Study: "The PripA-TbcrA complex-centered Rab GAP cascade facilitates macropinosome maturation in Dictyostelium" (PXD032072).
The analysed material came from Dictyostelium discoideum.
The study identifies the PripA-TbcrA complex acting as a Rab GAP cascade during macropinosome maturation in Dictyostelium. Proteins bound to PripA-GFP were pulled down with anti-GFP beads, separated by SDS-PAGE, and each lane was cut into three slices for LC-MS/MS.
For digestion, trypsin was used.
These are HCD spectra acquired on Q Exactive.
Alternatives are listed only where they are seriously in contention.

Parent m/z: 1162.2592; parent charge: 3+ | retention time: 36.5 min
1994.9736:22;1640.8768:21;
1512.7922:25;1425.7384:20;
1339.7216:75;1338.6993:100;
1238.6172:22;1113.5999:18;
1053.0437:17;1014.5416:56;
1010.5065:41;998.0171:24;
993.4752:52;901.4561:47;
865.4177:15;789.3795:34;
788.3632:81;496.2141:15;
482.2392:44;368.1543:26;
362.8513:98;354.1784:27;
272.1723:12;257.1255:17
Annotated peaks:
| m/z | ion |
|---|---|
| 257.1255 | internal-QQ |
| 272.1723 | y2 |
| 354.1784 | internal-QQP |
| 482.2392 | internal-QQQP |
| 788.3632 | y7 |
| 865.4177 | b7-17 |
| 901.4561 | y8 |
| 993.4752 | b8-17 |
| 1010.5065 | b8 |
| 1014.5416 | y9 |
| 1113.5999 | y10 |
| 1338.6993 | y12 |
| 1425.7384 | y13 |
| 1512.7922 | y14 |
ID: QLQQQQQQPQQQPQQQSSPQVIISNNNSPR (strong)
Matched intensity: 61%
Backbone bonds with an ion: 9 of 29
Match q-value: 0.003
From protein: PH domain-containing protein DDB_G0275795 (DDB_G0275795, Q1ZXL0)
Organism: Dictyostelium discoideum
Measured neutral mass: 3483.756 Da
Specificity: one end was not made by the enzyme